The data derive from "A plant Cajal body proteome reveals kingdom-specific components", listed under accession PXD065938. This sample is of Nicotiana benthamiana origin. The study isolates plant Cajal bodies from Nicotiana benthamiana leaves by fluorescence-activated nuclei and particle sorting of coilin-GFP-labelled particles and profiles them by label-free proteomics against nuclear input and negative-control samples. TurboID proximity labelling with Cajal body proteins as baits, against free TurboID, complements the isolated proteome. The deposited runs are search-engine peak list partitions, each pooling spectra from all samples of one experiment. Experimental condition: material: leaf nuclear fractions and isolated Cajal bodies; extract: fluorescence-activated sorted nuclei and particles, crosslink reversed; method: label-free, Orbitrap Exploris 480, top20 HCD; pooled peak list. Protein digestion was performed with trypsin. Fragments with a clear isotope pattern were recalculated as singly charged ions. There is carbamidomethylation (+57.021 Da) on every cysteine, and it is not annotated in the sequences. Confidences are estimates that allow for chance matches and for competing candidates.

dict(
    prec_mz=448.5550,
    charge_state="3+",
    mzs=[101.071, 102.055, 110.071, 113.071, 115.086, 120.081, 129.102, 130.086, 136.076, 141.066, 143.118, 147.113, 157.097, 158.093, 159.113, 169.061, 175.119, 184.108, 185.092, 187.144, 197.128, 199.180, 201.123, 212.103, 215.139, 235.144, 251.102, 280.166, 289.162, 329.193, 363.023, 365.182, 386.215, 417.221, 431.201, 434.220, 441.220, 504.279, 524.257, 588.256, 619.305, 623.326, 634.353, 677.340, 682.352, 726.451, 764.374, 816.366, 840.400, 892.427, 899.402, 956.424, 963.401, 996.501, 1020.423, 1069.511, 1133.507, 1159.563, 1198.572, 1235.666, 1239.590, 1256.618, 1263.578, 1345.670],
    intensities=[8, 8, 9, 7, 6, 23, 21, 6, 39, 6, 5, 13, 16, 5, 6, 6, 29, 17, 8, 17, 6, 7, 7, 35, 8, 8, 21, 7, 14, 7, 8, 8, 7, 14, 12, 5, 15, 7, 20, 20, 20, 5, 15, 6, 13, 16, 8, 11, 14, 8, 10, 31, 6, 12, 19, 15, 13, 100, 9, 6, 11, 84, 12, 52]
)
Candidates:
1) SPYRPYYQGGR 0.99
Theoretical neutral mass: 1342.6418 Da
Error: +1.0 ppm
Intensity explained: 37%
Bond coverage: 8 of 10
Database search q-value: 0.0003
Peaks accounted for:
y9 1159.563
y10 1256.618
Imm-Y 136.076
y1 175.119
a2 157.097
y7 840.400
y4 417.221
y3 289.162
y8 996.501
y10-NH3 1239.590
Imm-Q 101.071
b2 185.092
b6 764.374
internal-PYRPY 677.340
y1-NH3 158.093